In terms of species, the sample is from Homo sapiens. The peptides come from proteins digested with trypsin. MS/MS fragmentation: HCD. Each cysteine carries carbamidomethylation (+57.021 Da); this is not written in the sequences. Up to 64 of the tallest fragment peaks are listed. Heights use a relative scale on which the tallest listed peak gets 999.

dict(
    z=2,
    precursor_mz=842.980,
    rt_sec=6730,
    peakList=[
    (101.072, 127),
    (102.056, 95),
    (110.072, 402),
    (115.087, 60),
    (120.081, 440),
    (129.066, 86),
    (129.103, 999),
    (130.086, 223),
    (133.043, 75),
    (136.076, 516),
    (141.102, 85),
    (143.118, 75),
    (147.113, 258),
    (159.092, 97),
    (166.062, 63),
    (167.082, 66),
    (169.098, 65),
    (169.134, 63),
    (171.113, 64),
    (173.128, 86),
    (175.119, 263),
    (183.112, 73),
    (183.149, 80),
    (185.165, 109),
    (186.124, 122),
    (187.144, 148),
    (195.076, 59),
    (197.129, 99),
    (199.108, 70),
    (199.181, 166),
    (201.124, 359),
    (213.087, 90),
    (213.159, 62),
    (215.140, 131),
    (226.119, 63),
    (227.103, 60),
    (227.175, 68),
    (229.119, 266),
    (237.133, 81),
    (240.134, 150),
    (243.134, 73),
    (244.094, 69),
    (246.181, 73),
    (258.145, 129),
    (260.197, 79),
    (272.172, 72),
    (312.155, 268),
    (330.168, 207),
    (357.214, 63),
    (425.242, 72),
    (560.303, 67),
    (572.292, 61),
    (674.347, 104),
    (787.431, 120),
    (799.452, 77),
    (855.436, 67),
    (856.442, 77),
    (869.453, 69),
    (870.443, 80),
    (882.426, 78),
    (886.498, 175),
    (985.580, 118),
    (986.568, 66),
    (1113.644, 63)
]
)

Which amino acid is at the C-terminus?
Lysine, written K.

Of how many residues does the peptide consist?
Residues: 15.

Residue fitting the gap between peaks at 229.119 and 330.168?
The gap is 101.049, which matches threonine (T), residue mass 101.048.

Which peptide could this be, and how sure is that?
DLTIEKVVINGQEVK
Reliability: secure, 99%
Other contenders: none close

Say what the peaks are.
147.113: y1, 246.181: y2, 560.303: y5, 674.347: y6, 787.431: y7, 886.498: y8, 229.119: b2, 330.168: b3, 572.292: b5, 799.452: b7, 129.103: y1-H2O, 130.086: y1-NH3, 357.214: y3-H2O, 312.155: b3-H2O, 425.242: b4-H2O, 201.124: a2, 101.072: immonium Q, 102.056: immonium E

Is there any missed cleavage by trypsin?
missed=1; after K6.